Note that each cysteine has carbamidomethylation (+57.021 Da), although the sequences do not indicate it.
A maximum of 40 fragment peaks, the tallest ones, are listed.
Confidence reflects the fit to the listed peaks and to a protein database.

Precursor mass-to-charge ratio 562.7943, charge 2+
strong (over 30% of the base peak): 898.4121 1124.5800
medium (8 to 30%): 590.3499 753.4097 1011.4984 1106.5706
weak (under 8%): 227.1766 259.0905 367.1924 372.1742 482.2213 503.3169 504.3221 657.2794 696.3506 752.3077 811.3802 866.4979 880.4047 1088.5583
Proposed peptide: IISDK(hib)DGYK, probability 90%
Molecular formula: C50H81N11O18
Monoisotopic mass: 1123.5761 Da
Error: -1.8 ppm
Bond coverage: 6 of 8
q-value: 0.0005
Protein match: Dipeptidyl peptidase 4 (Dpp4, P28843)
Location: 368-376
Organism: Mus musculus
Measured neutral mass: 1123.574 Da
Peak labels: 367.1924 -> y3; 482.2213 -> y4; 696.3506 -> y5; 811.3802 -> y6; 898.4121 -> y7; 1011.4984 -> y8; 227.1766 -> b2; 880.4047 -> y7-H2O; 1124.5800 -> precursor

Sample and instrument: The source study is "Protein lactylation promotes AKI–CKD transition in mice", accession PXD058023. Material from Mus musculus was analysed. Recorded for this sample: material: kidney. The sample was digested using trypsin. The instrument used was timsTOF Pro. The software merged each recognised isotope cluster into one peak at charge 1.